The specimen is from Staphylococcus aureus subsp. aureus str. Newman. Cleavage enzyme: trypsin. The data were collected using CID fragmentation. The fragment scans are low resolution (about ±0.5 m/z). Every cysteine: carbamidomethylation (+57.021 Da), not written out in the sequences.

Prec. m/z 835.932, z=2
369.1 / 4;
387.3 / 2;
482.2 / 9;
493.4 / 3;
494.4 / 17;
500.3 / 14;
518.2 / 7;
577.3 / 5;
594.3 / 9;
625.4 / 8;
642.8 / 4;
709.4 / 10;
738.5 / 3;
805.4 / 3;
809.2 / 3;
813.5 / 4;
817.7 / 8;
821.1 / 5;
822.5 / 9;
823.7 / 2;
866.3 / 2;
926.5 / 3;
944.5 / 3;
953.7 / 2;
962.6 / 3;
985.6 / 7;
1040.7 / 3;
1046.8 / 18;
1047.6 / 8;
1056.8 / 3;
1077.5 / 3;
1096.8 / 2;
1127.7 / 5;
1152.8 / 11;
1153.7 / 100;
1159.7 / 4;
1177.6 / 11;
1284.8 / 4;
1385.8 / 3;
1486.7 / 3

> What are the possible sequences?
* ATLTMPAYIDPENVK[Label:13C(6)15N(2)] 99%

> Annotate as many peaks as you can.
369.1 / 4 b4-H2O;
387.3 / 2 b4;
482.2 / 9 ?;
493.4 / 3 y8 2+;
494.4 / 17 ?;
500.3 / 14 b5-H2O;
518.2 / 7 b5;
577.3 / 5 ?;
594.3 / 9 y5;
625.4 / 8 ?;
642.8 / 4 y11 2+;
709.4 / 10 y6;
738.5 / 3 ?;
805.4 / 3 y7-NH3;
809.2 / 3 ?;
813.5 / 4 ?;
817.7 / 8 ?;
821.1 / 5 ?;
822.5 / 9 y7;
823.7 / 2 y7 iso1;
866.3 / 2 ?;
926.5 / 3 ?;
944.5 / 3 b9-H2O;
953.7 / 2 ?;
962.6 / 3 b9;
985.6 / 7 y8;
1040.7 / 3 ?;
1046.8 / 18 ?;
1047.6 / 8 ?;
1056.8 / 3 y9;
1077.5 / 3 b10;
1096.8 / 2 ?;
1127.7 / 5 ?;
1152.8 / 11 ?;
1153.7 / 100 y10;
1159.7 / 4 ?;
1177.6 / 11 ?;
1284.8 / 4 y11;
1385.8 / 3 y12;
1486.7 / 3 ?

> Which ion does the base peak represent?
The m/z 1153.7 peak is y10, meaning the last 10 residues (PAYIDPENVK), charge 1+.